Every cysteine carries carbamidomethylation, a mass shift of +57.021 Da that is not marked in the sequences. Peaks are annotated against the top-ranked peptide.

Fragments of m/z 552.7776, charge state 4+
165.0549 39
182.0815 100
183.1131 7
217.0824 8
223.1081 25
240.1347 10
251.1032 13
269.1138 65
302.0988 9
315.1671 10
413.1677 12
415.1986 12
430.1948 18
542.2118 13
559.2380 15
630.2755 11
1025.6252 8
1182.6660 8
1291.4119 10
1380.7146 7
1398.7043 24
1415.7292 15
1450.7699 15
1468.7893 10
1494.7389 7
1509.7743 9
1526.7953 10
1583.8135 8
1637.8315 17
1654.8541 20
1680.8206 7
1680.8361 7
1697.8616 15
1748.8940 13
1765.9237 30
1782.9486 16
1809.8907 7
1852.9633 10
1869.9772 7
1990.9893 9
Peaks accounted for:
182.0815	y1 +Y
269.1138	y2 +S
1450.7699	y13
315.1671	b3 +KAD
430.1948	b4 +D
559.2380	b5 +E
630.2755	b6 +A
1398.7043	b13
1526.7953	b14 +K
1697.8616	b16 +NG
251.1032	y2-H2O
183.1131	b2-NH3
413.1677	b4-NH3
542.2118	b5-NH3
1509.7743	b14-NH3
1680.8361	b16-NH3
217.0824	internal ES
302.0988	internal ADD
Leading candidate: KADDEAQKDRIGAKNGLESY 99%
Mods: none | Elemental formula: C92H150N28O35 | Calculated monoisotopic mass: 2207.0818 Da | Measured neutral mass: 2207.081 Da | Residues whose order the peaks leave open: K1-D3, K8-A13, N15-G16, L17-E18

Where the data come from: The sample was prepared from Caenorhabditis elegans. Sample details: strain: syp-4::ha(ie29); gfp::cosa-1(meIs8); genotype: HA-tagged SYP-4, GFP-tagged COSA-1; material: meiotic nuclei from germline; time: young adult (48 hours after L1); medium: peptone-enriched nematode growth medium with E. coli OP50; treatment: bait: anti-HA antibody (SYP-4::HA); extract: anti-HA immunoprecipitation, in-gel digestion. For digestion, chymotrypsin was used.